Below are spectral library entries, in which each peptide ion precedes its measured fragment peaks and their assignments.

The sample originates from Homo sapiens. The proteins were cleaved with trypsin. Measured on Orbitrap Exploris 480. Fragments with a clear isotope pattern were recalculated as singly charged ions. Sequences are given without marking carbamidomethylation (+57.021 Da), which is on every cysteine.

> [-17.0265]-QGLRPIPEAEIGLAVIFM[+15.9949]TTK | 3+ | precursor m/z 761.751
171.113 10 int. GL
185.165 4
201.087 7 int. EA
227.103 8 int. PE
242.150 8 int. GLA
284.198 5 int. IGL
298.139 4 int. PEA
349.208 10 y3
427.183 12 int. PEAE
432.246 5 y4-CH4SO
437.743 5 b8(2+)
438.244 5 b4
473.262 7 b9(2+)
496.244 11 y4
537.782 9 b10(2+)
579.315 11 y5-CH4SO
594.325 7 b11(2+)
620.389 6 a6
622.835 21 b12(2+)
643.312 33 y5
648.383 47 b6
679.376 5 b13(2+)
692.398 14 y6-CH4SO
756.395 36 y6
791.465 15 y7-CH4SO
855.464 34 y7
862.504 15 y8-CH4SO
874.477 24 b8
926.501 31 y8
945.514 27 b9
1032.608 13 y10-CH4SO
1039.587 7 y9
1046.564 11 a10
1074.557 100 b10
1096.607 25 y10
1159.648 5 a11
1187.642 9 b11
1244.663 63 b12
1357.747 5 b13
1428.787 6 b14
Confidence: 0.99